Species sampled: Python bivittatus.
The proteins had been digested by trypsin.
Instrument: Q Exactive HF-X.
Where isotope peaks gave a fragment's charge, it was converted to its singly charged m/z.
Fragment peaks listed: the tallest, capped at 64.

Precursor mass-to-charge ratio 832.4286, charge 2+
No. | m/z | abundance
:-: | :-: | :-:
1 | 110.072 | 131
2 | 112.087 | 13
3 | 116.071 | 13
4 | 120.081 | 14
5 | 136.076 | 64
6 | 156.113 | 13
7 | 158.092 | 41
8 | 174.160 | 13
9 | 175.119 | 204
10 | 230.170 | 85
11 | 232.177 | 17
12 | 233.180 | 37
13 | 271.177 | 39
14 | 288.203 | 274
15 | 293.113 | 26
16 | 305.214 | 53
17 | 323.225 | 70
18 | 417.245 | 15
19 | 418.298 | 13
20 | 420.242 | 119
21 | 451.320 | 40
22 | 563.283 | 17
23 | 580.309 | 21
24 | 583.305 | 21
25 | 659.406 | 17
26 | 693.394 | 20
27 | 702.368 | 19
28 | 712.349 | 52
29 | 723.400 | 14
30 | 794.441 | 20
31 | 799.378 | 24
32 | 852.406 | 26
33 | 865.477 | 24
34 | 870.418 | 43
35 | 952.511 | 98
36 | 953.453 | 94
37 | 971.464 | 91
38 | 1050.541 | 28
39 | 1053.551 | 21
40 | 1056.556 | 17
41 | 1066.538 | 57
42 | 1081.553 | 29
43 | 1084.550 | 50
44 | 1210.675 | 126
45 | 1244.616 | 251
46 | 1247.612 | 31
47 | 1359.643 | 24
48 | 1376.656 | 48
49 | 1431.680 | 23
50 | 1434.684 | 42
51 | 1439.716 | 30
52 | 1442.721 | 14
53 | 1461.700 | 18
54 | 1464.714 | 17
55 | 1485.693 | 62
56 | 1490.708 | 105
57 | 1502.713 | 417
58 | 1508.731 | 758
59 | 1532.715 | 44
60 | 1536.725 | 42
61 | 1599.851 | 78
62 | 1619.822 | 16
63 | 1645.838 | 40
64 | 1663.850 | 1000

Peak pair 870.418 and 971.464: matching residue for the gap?
Gap: 101.046 | Match: threonine (T) | Residue mass: 101.048

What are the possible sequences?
{"[TMTpro]-DYESATLYEIR": 0.99}

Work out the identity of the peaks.
175.119	y1
288.203	y2
417.245	y3
580.309	y4
693.394	y5
794.441	y6
865.477	y7
952.511	y8
1081.553	y9
1244.616	y10
420.242	b1
583.305	b2
712.349	b3
799.378	b4
870.418	b5
971.464	b6
1084.550	b7
1247.612	b8
1376.656	b9
158.092	y1-NH3
271.177	y2-NH3
563.283	y4-NH3
852.406	b5-H2O
953.453	b6-H2O
1066.538	b7-H2O
1056.556	a7
1663.850	prec
112.087	R-NH3 immonium
136.076	Y immonium
305.214	intact tag

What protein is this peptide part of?
Alpha-actinin-3 (LOC103058086, A0A9F2WJ77), residues 429 to 439.

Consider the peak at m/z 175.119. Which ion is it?
That peak, m/z 175.119, is y1: the last residue (R), charge 1+.

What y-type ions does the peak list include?
y1, y2, y3, y4, y5, y6, y7, y8, y9 and y10.